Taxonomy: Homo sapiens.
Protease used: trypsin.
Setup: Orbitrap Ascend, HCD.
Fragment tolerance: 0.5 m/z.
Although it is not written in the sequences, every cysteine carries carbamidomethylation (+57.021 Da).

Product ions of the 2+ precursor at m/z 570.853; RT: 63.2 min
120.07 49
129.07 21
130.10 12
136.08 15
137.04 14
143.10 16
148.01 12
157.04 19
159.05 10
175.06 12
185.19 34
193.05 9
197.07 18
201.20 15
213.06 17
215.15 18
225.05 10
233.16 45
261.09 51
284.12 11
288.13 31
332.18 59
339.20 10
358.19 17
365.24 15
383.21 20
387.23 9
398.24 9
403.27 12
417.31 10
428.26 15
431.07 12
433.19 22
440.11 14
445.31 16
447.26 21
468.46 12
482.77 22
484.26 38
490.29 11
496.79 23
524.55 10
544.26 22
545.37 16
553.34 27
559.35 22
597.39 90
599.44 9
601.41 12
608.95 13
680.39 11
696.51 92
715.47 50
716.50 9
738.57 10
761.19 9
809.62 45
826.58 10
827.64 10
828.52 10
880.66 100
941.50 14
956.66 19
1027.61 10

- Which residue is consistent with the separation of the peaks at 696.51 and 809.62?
  The step is 113.11; leucine or isoleucine (L/I) has residue mass 113.08 and matches it.

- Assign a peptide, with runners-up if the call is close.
  LFALVLTPTR[Label:13C(6)15N(4)]
ID confidence: 99%

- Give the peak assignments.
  {"120.07": "immonium F", "185.19": "y1", "233.16": "a2", "261.09": "b2", "332.18": "b3", "365.24": "y3-H2O", "383.21": "y3", "417.31": "a4", "445.31": "b4", "484.26": "y4", "544.26": "b5", "597.39": "y5", "696.51": "y6", "809.62": "y7", "880.66": "y8", "956.66": "b9", "1027.61": "y9"}

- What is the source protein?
  Probable ATP-dependent RNA helicase DDX47 (DDX47, Q9H0S4), residues 93 to 102.

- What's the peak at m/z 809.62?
  The signal at m/z 809.62 corresponds to y7, namely the last 7 residues (LVLTPTR), charge 1+.

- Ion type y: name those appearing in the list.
  y1, y3, y4, y5, y6, y7, y8 and y9.

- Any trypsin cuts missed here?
  No site was missed.